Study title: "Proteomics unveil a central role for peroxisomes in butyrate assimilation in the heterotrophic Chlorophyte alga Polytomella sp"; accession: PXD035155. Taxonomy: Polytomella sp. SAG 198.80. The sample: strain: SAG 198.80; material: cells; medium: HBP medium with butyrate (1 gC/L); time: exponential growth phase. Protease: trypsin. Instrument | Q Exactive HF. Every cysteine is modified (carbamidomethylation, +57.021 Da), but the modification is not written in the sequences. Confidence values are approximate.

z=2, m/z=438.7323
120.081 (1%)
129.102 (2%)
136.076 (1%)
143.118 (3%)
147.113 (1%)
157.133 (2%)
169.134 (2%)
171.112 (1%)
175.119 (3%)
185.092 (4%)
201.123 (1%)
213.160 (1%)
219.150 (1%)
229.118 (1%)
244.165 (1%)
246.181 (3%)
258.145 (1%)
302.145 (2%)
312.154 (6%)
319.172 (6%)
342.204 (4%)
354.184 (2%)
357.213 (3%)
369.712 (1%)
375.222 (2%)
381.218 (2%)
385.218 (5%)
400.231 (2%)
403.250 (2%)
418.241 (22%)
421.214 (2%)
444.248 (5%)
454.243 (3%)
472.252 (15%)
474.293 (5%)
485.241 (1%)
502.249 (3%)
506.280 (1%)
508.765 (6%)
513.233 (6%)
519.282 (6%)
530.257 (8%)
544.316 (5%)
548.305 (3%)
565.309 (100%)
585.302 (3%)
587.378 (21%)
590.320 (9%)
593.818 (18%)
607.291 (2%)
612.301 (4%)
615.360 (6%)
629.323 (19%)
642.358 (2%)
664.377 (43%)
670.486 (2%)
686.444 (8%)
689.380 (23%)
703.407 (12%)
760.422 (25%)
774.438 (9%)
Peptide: DPVFVSGR
Estimated probability: 99%
Molecular formula: C39H61N11O12 | Calculated monoisotopic mass: 875.4501 Da | Precursor neutral mass: 875.450 Da | Stretches of unproven order: S6-G7
Peaks accounted for: 120.081 (immonium F); 175.119 (y1+); 185.092 (a2+); 302.145 (y3-NH3+); 312.154 (b3+); 319.172 (y3+); 381.218 (y7++); 400.231 (y4-H2O+); 418.241 (y4+); 565.309 (y5+); 664.377 (y6+)